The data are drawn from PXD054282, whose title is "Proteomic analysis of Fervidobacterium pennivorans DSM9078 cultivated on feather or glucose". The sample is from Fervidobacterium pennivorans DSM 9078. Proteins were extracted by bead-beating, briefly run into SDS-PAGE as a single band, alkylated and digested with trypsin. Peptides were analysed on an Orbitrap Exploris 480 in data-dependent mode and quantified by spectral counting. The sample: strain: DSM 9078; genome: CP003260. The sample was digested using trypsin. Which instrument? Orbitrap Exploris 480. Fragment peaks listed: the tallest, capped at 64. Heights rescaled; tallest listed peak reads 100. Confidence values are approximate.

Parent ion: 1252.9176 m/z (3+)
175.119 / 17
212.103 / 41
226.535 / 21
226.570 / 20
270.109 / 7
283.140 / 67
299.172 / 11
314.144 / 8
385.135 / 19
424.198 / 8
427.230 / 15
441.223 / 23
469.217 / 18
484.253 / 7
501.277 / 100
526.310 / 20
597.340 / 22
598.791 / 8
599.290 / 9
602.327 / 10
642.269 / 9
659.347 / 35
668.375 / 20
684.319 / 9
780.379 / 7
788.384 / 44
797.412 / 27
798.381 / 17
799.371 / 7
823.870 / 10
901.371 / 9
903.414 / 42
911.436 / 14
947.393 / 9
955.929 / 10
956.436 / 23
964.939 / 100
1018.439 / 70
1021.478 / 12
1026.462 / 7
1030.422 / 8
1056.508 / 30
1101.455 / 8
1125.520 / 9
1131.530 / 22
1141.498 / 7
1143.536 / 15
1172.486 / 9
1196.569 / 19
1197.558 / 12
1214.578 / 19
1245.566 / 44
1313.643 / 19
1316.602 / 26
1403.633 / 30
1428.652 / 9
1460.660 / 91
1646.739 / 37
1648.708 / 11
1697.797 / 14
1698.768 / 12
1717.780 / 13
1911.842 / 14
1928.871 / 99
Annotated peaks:
175.12 y1 +R
501.28 y4 +PTQ
602.33 y5 +T
659.35 y6 +G
788.38 y7 +E
903.41 y8 +D
1018.44 y9 +D
1131.53 y10 +I
1245.57 y11 +N
1316.60 y12 +A
1403.63 y13 +S
1460.66 y14 +G
1646.74 y15 +W
823.87 y15++
1717.78 y16 +A
1928.87 y18 +PN
964.94 y18++
1021.48 y19++ +I
299.17 b3 +LGQ
427.23 b4 +Q
597.34 b6 +VA
668.38 b7 +A
797.41 b8 +E
1056.51 b10 +C(cam)V
1143.54 b11 +S
1214.58 b12 +A
1313.64 b13 +V
1428.65 b14 +D
484.25 y4-NH3
1911.84 y18-NH3
955.93 y18-H2O++
956.44 y18-NH3++
780.38 b8-NH3
1125.52 b11-H2O
1196.57 b12-H2O
1197.56 b12-NH3
1697.80 b17-H2O
1698.77 b17-NH3
212.10 internal-PN
283.14 internal-PNA
314.14 internal-GQQ
469.22 internal-PNAW
Candidates, best first: {"LGQQVAAEC(cam)VSAVDDATIPNAWGSANIDDEGTPTQR": "almost certain"}
PTMs: carbamidomethylation on C9
Monoisotopic mass: 3755.7333 Da
Precursor mass error: -0.6 ppm
Intensity explained: 83%
Bonds covered: 26 of 35
Precursor neutral mass: 3755.731 Da